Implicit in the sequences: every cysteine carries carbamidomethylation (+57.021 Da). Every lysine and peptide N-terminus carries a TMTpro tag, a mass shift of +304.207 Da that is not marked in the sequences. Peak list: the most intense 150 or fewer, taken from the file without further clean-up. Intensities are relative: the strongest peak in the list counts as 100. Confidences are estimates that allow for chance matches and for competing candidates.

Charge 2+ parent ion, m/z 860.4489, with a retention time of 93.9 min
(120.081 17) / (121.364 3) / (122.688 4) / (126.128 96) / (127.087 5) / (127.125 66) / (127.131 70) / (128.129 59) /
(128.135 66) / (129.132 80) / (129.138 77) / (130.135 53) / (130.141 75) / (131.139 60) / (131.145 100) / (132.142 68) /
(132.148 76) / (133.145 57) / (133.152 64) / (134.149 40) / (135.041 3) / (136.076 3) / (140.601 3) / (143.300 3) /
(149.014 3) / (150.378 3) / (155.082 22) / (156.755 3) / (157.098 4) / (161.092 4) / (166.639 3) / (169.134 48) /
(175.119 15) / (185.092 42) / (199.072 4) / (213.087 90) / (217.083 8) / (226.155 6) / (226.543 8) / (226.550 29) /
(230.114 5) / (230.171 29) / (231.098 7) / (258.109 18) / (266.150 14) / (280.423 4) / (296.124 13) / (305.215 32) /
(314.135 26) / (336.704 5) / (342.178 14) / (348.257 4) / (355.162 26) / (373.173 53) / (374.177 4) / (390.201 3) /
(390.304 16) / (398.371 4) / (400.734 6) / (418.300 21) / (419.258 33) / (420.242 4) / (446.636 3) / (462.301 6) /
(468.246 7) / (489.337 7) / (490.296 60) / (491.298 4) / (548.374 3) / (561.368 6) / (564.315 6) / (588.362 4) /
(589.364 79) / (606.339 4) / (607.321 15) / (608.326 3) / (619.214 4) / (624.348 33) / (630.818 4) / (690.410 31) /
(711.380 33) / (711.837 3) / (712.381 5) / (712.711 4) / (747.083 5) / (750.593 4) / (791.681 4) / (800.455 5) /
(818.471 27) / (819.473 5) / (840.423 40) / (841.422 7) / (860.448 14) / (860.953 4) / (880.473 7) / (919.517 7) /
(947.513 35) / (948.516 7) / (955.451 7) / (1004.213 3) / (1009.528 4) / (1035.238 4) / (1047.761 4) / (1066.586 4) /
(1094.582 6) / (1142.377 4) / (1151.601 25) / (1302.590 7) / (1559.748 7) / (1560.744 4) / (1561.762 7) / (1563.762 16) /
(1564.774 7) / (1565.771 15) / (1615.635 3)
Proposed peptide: LAFEDESPPAPSR
ID confidence: 99%
Formula: C70[13C]7H119N17[15N]2O25
Matched intensity: 59%
Residues whose order the peaks leave open: F3-E4, P8-S12
Marked peaks: 120.08: immonium F | 126.13: reporter | 127.13: reporter | 127.13: reporter | 128.13: reporter | 128.14: reporter | 129.13: reporter | 129.14: reporter | 130.14: reporter | 130.14: reporter | 131.14: reporter | 131.15: reporter | 132.14: reporter | 132.15: reporter | 133.15: reporter | 133.15: reporter | 134.15: reporter | 175.12: y1 | 305.22: cleaved tag | 342.18: y3-NH3 | 390.30: a1 | 418.30: b1 | 489.34: b2 | 606.34: y6-H2O | 607.32: y6-NH3 | 608.33: y6-NH3 isotope | 624.35: y6 | 711.38: y7 | 712.38: y7 isotope | 840.42: y8 | 841.42: y8 isotope | 860.45: precursor++ | 860.95: precursor++ isotope | 880.47: b5 | 955.45: y9 | 1009.53: b6 | 1302.59: y12

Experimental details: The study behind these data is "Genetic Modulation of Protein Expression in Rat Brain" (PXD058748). The material is from Rattus norvegicus. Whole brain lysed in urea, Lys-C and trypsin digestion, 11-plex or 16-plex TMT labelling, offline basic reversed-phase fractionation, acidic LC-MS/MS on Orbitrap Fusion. The sample: material: whole brain. The protease used was trypsin. The instrument was Orbitrap Fusion, and the fragmentation method was HCD.